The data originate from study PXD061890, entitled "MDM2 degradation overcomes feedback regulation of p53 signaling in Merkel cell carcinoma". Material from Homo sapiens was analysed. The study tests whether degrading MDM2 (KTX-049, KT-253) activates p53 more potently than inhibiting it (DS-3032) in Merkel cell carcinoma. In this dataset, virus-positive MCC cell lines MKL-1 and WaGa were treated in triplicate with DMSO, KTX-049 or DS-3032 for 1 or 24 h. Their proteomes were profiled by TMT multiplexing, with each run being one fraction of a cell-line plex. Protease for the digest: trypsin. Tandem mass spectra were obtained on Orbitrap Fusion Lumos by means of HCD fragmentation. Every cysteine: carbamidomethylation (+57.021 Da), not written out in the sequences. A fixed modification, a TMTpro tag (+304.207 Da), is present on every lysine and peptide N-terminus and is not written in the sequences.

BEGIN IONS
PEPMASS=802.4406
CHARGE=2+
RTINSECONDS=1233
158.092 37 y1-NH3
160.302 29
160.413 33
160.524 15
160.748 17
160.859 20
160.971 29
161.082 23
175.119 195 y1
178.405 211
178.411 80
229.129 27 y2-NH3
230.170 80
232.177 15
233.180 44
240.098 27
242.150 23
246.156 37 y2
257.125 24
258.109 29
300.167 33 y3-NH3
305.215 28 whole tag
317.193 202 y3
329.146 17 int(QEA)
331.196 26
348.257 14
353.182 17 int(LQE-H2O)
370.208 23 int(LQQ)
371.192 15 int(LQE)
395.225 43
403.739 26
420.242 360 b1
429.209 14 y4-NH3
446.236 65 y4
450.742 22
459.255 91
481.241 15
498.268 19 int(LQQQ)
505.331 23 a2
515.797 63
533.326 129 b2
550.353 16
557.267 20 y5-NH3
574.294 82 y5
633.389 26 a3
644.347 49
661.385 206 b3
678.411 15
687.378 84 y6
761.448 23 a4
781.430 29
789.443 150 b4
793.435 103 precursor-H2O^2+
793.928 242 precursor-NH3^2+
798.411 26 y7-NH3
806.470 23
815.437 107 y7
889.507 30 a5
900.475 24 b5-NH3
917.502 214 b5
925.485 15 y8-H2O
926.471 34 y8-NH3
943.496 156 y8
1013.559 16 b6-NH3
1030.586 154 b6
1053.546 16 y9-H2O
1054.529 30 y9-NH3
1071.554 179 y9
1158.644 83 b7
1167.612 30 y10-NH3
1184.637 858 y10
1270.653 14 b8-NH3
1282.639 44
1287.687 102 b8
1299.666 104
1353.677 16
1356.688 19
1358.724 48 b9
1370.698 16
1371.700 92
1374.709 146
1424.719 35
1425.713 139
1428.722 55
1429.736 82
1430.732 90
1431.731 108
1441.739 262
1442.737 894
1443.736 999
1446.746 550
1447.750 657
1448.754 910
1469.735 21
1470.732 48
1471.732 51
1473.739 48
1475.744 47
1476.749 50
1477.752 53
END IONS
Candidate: DLQQQLQEAAR
Confidence in the match: 99%
Modifications: only the fixed ones
Monoisotopic mass: 1602.8650 Da
Precursor error: +1.0 ppm
Neutral mass: 1602.867 Da
Residues whose order the peaks leave open: none